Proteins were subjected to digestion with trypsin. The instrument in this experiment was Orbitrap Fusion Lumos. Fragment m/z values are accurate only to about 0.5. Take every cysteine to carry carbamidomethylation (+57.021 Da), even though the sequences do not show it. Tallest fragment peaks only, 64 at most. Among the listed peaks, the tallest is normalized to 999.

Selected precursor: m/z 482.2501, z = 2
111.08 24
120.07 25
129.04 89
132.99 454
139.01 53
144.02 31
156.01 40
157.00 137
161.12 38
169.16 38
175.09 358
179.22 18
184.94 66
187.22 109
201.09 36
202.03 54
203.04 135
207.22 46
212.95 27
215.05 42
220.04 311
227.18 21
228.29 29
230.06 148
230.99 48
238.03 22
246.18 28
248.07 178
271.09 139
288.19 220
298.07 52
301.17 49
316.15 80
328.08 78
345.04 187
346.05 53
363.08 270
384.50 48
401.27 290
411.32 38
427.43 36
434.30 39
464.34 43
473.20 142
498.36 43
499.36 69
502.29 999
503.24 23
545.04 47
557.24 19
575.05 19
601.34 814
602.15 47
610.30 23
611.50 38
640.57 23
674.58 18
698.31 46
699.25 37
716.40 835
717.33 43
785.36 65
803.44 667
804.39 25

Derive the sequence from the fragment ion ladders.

The uncharged mass of the precursor at m/z 482.2501 (2+) is 962.486 Da.

Series: y; read from: C-terminus; start: water plus a proton (19.018):
y1 175.09: +156.07 = R
y2 288.19: +113.10 = L/I
y3 401.27: +113.08 = L/I
y4 502.29: +101.02 = T
y5 601.34: +99.05 = V
y6 716.40: +115.06 = D
y7 803.44: +87.04 = S
Step from the last y ion to MH+: 160.05 = C(+57.02)

With a proton (1.007) as the starting point, the b ladder from the N-terminus reads:
b2 248.07: +247.06 = a mass that would fit C(+57.02) + S
b3 363.08: +115.01 = D

CSDVTIIR, calculated mass 962.486 Da, is the peptide that was matched. Caveat: nothing in these steps tells L from I.

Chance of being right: 0.99
What each peak is:
* 175.09 = y1
* 288.19 = y2
* 401.27 = y3
* 502.29 = y4
* 601.34 = y5
* 301.17 = y5++
* 716.40 = y6
* 803.44 = y7
* 248.07 = b2
* 363.08 = b3
* 157.00 = y1-H2O
* 271.09 = y2-NH3
* 698.31 = y6-H2O
* 785.36 = y7-H2O
* 230.06 = b2-H2O
* 345.04 = b3-H2O
* 132.99 = a1
* 220.04 = a2
* 473.20 = precursor-H2O++
* 503.24 = y4 13C
* 602.15 = y5 13C
* 717.33 = y6 13C
* 804.39 = y7 13C